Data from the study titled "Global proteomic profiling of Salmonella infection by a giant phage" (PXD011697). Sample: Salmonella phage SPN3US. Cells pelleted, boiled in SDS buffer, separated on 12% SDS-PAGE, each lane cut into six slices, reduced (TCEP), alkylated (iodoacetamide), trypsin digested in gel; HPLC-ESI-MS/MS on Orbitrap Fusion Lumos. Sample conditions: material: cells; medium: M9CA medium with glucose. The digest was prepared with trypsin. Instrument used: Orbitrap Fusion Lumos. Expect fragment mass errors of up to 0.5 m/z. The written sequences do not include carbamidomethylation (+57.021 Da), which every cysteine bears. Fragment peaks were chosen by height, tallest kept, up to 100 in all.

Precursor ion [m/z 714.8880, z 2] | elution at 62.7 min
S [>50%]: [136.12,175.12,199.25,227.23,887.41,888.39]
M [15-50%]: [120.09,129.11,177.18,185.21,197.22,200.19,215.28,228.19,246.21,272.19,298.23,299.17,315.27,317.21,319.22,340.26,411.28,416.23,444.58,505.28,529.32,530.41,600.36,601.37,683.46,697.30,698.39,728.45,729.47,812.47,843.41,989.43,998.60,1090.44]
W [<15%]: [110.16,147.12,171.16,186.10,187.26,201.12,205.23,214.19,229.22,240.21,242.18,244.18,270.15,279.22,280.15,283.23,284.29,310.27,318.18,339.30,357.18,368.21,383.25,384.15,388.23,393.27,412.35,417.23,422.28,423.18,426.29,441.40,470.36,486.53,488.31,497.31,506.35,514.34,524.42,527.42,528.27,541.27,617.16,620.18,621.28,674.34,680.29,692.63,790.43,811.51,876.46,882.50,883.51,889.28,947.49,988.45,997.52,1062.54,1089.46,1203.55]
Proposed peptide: LLLTTPGIDADSGR
Match confidence: secure, 99%
Not ruled out: none in contention
PTMs: none; Monoisotopic mass: 1427.7620 Da; Share of listed intensity explained: 26%; Bonds covered: 9 of 13; Observed mass: 1427.761 Da; Order not shown by the fragments: G7-I8, A10-D11, S12-G13
Ion assignments: 175.12 is y1 | 199.25 is a2 | 214.19 is y2-H2O | 227.23 is b2 | 319.22 is y3 | 340.26 is b3 | 416.23 is y4-H2O | 441.40 is b4 | 444.58 is y9²⁺ | 505.28 is y5 | 514.34 is a5 | 524.42 is b5-H2O | 620.18 is y6 | 790.43 is y8 | 887.41 is y9 | 988.45 is y10 | 1089.46 is y11